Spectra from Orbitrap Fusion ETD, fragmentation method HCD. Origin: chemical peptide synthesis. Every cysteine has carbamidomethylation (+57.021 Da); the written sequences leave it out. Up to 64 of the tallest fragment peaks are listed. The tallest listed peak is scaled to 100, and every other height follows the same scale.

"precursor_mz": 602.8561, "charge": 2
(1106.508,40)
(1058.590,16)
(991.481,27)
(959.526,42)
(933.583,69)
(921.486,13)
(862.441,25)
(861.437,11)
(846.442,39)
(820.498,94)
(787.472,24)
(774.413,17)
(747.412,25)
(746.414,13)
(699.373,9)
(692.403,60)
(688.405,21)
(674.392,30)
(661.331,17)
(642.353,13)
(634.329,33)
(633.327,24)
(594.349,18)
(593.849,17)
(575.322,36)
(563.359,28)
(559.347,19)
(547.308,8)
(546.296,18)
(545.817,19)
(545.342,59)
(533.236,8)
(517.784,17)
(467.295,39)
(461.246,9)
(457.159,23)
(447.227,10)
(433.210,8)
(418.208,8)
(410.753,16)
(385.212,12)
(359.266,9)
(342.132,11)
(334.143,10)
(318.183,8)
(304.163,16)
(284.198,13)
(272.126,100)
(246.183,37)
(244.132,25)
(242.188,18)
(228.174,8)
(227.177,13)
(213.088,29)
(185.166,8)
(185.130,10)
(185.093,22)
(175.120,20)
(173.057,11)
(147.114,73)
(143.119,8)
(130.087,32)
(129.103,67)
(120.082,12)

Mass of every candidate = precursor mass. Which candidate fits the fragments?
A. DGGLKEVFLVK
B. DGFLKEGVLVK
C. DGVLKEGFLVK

Answer: C
Tally of matched b and y ions: 9 for A, 9 for B and 18 for C.

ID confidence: almost certain, 99%
Peaks accounted for: 147.11 y1; 246.18 y2; 359.27 y3; 563.36 y5; 692.40 y6; 820.50 y7; 410.75 y7^2; 933.58 y8; 467.30 y8^2; 545.34 y10^2; 173.06 b2; 272.13 b3; 385.21 b4; 642.35 b6; 699.37 b7; 846.44 b8; 959.53 b9; 1058.59 b10; 129.10 y1-H2O; 130.09 y1-NH3; 228.17 y2-H2O; 674.39 y6-H2O; 244.13 a3; 593.85 precursor-H2O^2; 242.19 LK internal; 318.18 GFL internal; 334.14 EGF internal; 447.23 EGFL internal; 120.08 immonium F; 594.35 precursor-H2O^2 iso1